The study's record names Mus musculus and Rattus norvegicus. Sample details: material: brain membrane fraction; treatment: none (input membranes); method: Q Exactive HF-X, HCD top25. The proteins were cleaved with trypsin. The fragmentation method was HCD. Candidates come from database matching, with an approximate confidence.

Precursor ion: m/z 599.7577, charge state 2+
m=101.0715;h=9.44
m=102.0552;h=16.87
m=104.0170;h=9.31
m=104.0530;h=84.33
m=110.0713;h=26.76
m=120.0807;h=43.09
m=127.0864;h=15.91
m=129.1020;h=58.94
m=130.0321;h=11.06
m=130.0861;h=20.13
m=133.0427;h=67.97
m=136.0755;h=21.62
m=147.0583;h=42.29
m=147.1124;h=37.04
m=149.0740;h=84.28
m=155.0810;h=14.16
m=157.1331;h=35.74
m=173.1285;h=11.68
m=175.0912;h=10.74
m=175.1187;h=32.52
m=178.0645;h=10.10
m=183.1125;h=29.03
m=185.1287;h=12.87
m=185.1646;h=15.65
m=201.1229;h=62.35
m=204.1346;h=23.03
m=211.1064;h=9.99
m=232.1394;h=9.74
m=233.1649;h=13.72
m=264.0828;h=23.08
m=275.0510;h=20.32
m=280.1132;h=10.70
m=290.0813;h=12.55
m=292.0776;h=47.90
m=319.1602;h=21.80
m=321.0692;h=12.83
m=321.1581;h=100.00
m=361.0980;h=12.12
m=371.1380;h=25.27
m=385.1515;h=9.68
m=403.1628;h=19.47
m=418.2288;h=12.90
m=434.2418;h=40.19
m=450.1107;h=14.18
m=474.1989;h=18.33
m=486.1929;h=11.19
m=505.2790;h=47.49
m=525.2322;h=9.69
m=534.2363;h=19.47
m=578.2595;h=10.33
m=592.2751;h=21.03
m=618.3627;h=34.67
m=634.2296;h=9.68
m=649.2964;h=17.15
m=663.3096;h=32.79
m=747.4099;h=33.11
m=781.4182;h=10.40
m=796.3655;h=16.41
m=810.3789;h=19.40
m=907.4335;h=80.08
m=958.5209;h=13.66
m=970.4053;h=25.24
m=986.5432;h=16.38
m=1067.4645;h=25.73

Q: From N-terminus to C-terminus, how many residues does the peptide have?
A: 9 residues long.

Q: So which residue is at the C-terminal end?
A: Lysine, written K.

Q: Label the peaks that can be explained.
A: 147.11 is y(1)+, 321.16 is y(2)+, 434.24 is y(3)+, 505.28 is y(4)+, 618.36 is y(5)+, 747.41 is y(6)+, 907.43 is y(7)+, 1067.46 is y(8)+, 534.24 is y(8)++, 292.08 is b(2)+, 129.10 is y(1)-H2O+, 130.09 is y(1)-NH3+, 525.23 is y(8)-H2O++, 264.08 is a(2)+, 385.15 is internal C[+57.0215]EL-H2O, 403.16 is internal C[+57.0215]EL, 450.11 is internal C[+57.0215]C[+57.0215]E, 474.20 is internal C[+57.0215]ELA, 102.06 is imm. E, 104.05 is imm. M, 133.04 is imm. C(cam)

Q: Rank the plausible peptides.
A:
#1 MC[+57.0215]C[+57.0215]ELALC[+71.0371]K: 90%

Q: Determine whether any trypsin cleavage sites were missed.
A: There are none.

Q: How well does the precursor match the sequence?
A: Calculated m/z: 599.7580; error: -0.5 ppm.

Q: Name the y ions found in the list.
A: y1, y2, y3, y4, y5, y6, y7 and y8.

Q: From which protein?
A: Ras/Rap GTPase-activating protein SynGAP (Syngap1, F6SEU4, Mus musculus), residues 545 to 553; the same sequence is also encoded elsewhere (other genes: 1).